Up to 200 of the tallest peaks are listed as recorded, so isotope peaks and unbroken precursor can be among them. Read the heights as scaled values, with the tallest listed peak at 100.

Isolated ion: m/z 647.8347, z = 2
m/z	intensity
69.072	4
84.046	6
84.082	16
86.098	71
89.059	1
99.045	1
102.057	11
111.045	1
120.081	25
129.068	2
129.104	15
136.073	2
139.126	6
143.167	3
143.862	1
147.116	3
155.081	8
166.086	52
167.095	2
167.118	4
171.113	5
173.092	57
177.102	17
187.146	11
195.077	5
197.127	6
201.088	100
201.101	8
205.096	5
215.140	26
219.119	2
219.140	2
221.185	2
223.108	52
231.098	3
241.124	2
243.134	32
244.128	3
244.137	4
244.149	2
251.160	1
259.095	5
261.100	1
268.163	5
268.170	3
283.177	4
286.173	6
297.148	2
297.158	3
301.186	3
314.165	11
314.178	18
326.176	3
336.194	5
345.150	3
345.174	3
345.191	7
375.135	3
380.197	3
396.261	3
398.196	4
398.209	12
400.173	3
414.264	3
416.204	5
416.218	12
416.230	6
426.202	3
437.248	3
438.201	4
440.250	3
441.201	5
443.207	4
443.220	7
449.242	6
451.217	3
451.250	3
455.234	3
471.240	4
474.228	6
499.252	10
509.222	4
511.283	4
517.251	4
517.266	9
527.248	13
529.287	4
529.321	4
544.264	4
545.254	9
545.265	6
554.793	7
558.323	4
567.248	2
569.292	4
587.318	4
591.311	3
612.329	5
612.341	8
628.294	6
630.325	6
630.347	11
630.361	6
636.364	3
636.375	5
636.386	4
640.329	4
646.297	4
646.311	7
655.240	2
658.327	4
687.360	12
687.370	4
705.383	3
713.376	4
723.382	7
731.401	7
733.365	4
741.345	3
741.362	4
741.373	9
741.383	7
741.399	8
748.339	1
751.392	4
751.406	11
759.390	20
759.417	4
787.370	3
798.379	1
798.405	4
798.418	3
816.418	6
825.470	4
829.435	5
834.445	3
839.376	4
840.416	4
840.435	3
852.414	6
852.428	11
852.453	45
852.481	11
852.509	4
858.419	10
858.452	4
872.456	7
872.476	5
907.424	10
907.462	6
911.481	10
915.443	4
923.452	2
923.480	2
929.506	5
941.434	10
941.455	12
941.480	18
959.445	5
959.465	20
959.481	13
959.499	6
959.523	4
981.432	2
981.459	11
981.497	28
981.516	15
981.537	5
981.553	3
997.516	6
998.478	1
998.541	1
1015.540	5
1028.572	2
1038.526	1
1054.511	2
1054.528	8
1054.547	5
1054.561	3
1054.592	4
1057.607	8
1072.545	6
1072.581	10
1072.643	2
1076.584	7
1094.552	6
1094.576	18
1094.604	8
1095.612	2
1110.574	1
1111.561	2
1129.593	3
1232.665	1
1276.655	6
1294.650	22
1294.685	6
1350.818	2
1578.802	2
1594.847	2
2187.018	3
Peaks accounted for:
mz,ion
166.086,y1
223.108,y2
336.194,y3
437.248,y4
636.375,y6
751.406,y7
852.453,y8
981.497,y9
1094.576,y10
201.088,b2
314.165,b3
443.220,b4
544.264,b5
858.419,b8
959.465,b9
1072.545,b10
1129.593,b11
205.096,y2-H2O
834.445,y8-H2O
1076.584,y10-H2O
840.416,b8-H2O
941.455,b9-H2O
471.240,b9-H2O^2
1054.547,b10-H2O
1111.561,b11-H2O
173.092,a2
286.173,a3
1294.650,prec
171.113,int. IG
187.146,int. TI-CO
215.140,int. TI
231.098,int. ET
243.134,int. EI
244.128,int. DK
283.177,int. KAT-H2O
301.186,int. KAT
416.218,int. TDKA
84.046,imm(E-H2O)
84.082,imm(K-NH3)
86.098,imm(L/I)
102.057,imm(E)
120.081,imm(F)
244.137,int. EI iso1
Proposed peptide: AEIETDKATIGF (confidence 0.99)
Modifications: none | Formula: C57H91N13O21 | Calculated mass: 1293.6452 Da | Precursor mass error: +7.4 ppm | Backbone bonds with an ion: 9 of 11 | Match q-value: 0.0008 | Source protein: Dihydrolipoyllysine-residue acetyltransferase component of pyruvate dehydrogenase complex, mitochondrial (DLAT, P10515) | Position in protein: 253-264 | Neutral mass: 1293.655 Da | Residues whose order the peaks leave open: A1-E2, K7-A8

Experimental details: The analysed material came from Homo sapiens. Experimental condition: strain: LCL 721.220; material: B-lymphoblast cell line; genotype: HLA-B*44:02 with tapasin; extract: MHC class I immunoaffinity purified peptides, acid eluted; fraction: 7. Protease treatment was omitted before the peptides were measured. Analysis was carried out on TripleTOF 5600.